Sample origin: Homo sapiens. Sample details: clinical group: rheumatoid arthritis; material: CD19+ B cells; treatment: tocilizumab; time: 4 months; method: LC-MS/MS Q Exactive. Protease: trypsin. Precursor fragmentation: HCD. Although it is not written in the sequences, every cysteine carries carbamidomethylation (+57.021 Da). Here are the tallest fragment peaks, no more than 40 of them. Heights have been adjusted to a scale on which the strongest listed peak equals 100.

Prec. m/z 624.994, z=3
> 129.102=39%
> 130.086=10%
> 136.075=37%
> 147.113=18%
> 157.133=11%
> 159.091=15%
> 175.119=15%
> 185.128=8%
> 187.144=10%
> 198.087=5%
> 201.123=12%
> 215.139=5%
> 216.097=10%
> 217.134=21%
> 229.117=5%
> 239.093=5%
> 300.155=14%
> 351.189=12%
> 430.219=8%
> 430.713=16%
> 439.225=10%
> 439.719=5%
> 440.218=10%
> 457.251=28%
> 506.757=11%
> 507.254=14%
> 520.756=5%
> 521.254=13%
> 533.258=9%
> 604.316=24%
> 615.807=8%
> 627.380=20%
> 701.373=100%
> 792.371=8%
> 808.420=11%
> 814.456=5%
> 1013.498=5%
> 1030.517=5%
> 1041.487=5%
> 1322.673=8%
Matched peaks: y1 +R at 175.119, y5 at 457.251, y6 +F at 604.316, y7 +P at 701.373, y7++ at 351.189, y8 +L at 814.456, y12 at 1322.673, y14++ +HR at 808.420, b4-NH3 at 533.258, b7-H2O++ at 439.225, b7-NH3++ at 439.719, b8-NH3 at 1041.487, b8-H2O++ at 520.756, b8-NH3++ at 521.254, immonium Y at 136.075, b7-NH3++ iso1 at 440.218
Proposed sequence: QQHRPFTYLPFGAGPR at M+1
ID confidence: probable, 90%
Next best: n/a
PTMs: none; Elemental formula: C87H126N26O21; Theoretical neutral mass: 1870.9591 Da; Protein match: Thromboxane-A synthase (TBXAS1, P24557); Position in protein: 462-477; Species: Homo sapiens